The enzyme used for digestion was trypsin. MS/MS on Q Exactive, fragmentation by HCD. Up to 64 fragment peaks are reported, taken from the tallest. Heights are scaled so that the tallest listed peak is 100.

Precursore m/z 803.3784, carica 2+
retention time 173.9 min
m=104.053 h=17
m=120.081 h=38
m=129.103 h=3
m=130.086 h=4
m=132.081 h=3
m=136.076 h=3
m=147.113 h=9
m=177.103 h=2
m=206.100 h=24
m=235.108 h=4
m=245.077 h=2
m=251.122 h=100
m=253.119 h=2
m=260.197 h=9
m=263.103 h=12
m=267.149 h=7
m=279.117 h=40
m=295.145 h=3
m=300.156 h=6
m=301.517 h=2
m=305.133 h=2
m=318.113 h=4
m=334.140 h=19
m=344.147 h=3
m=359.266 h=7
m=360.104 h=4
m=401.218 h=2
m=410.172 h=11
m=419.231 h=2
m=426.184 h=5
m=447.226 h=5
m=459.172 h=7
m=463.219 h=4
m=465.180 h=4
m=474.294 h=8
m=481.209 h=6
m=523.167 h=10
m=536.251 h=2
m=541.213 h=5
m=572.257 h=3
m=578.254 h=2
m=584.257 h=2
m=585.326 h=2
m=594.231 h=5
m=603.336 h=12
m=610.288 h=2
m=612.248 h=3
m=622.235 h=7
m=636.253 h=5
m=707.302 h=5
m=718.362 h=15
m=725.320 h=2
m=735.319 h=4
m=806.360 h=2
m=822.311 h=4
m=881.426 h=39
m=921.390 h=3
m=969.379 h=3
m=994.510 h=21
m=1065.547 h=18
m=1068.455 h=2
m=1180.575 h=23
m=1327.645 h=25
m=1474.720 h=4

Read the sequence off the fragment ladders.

The uncharged mass of the precursor at m/z 803.3784 (2+) is 1604.742 Da.

y ladder as read from the C-terminus, with water plus a proton (19.018) as the base:
y1 147.113: +128.095 = K
y2 260.197: +113.084 = L/I
y3 359.266: +99.069 = V
y4 474.294: +115.028 = D
y5 603.336: +129.042 = E
y6 718.362: +115.026 = D
y7 881.426: +163.064 = Y
y8 994.510: +113.084 = L/I
y9 1065.547: +71.037 = A
y10 1180.575: +115.028 = D
y11 1327.645: +147.070 = F
y12 1474.720: +147.075 = F
From: last y ion; to: whole peptide (MH+); difference: 131.03 = M

Stepping through the b ions from the N-terminus, beginning from a proton (1.007):
b2 279.117: +278.110 = a mass that would fit D + Y, or F + M
b3 426.184: +147.067 = F
b4 541.213: +115.029 = D
b5 612.248: +71.035 = A

Spectrum assigned to MFFDALYDEDVIK (calc. 1604.743 Da). Note that the steps do not separate L from I.

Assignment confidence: firm
Peak assignments:
m/z 147.11: y1
m/z 260.20: y2
m/z 359.27: y3
m/z 474.29: y4
m/z 603.34: y5
m/z 718.36: y6
m/z 881.43: y7
m/z 994.51: y8
m/z 1065.55: y9
m/z 1180.58: y10
m/z 1327.65: y11
m/z 1474.72: y12
m/z 279.12: b2
m/z 426.18: b3
m/z 541.21: b4
m/z 612.25: b5
m/z 129.10: y1-H2O
m/z 130.09: y1-NH3
m/z 585.33: y5-H2O
m/z 251.12: a2
m/z 584.26: a5
m/z 235.11: internal-FD-CO
m/z 245.08: internal-DE
m/z 263.10: internal-FD
m/z 267.15: internal-FF-CO
m/z 295.15: internal-FF
m/z 300.16: internal-DAL
m/z 334.14: internal-FDA
m/z 344.15: internal-EDV
m/z 360.10: internal-DED
m/z 410.17: internal-FFD
m/z 447.23: internal-FDAL
m/z 459.17: internal-DEDV
m/z 463.22: internal-DALY
m/z 481.21: internal-FFDA
m/z 523.17: internal-YDED
m/z 104.05: imm M
m/z 120.08: imm F
m/z 136.08: imm Y